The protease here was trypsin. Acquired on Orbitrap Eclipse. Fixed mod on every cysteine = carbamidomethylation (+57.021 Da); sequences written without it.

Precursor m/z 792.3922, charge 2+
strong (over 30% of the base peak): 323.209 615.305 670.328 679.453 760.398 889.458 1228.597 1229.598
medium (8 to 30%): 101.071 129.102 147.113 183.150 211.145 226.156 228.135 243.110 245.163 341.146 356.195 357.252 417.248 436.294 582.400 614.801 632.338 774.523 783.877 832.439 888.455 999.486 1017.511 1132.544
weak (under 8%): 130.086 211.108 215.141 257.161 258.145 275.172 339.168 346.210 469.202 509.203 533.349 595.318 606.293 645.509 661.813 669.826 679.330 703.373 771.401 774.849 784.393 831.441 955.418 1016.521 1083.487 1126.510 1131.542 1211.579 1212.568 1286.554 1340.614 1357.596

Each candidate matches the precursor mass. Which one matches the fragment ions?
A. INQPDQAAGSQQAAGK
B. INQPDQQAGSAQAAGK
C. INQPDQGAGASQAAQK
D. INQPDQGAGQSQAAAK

C, that is, INQPDQGAGASQAAQK.

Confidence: 99%
Peak labels: y1 (147.113), y2 (275.172), y3 (346.210), y4 (417.248), y6 (632.338), y7 (703.373), y8 (760.398), y9 (831.441), y10 (888.455), y11 (1016.521), y12 (1131.542), y13 (1228.597), y13(2+) (614.801), b2 (228.135), b3 (356.195), y1-18 (129.102), y1-17 (130.086), y2-18 (257.161), y2-17 (258.145), y11-17 (999.486), y13-17 (1211.579), y13-17(2+) (606.293), y14-18(2+) (669.826), b2-17 (211.108), b3-17 (339.168), prec-17(2+) (783.877), internal-NQ (243.110), internal-QPD (341.146), imm Q (101.071)